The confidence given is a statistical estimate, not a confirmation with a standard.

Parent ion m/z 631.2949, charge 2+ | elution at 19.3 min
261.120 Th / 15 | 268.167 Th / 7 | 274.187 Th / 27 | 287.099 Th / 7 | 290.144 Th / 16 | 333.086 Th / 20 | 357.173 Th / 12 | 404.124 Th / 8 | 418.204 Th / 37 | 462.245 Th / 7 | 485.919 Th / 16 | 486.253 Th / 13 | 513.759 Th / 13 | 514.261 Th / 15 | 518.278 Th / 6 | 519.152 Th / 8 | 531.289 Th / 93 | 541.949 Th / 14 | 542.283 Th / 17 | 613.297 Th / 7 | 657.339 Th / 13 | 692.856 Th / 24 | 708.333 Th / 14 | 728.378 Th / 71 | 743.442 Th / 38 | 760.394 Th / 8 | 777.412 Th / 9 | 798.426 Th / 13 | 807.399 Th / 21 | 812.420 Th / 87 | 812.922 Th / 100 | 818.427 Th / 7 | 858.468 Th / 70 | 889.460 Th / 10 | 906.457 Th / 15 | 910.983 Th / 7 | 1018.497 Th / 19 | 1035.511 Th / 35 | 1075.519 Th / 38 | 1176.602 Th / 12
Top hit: DAGC(+57.02)DLVLQDR
Est. probability: 0.99
Mods: carbamidomethylation on C4 | Molecular formula: C50H84N16O20S | Mass error: -1.3 ppm | Backbone bonds with an ion: 7 of 10 | Source protein: Sigma-54 dependent transcriptional regulator, Fis family (MXAN_2501, Q1D9F3) | Residues: 150-160 | Species: Myxococcus xanthus | Precursor neutral mass: 1260.575 Da | Stretches of unproven order: D1-A2, L6-V7, D10-R11
Fragment assignments: 290.144 y2; 418.204 y3; 531.289 y4; 743.442 y6; 858.468 y7; 1018.497 y8; 1075.519 y9; 404.124 b4; 519.152 b5; 514.261 y4-17; 333.086 internal GC(+57.02)D

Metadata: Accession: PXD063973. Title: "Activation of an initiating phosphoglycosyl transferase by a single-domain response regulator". Derived from Myxococcus xanthus DK 1622. Sample details: strain: DK1622 background; material: cells. The enzyme used for digestion was trypsin. Precursors were fragmented using HCD; instrument: Orbitrap Exploris 480.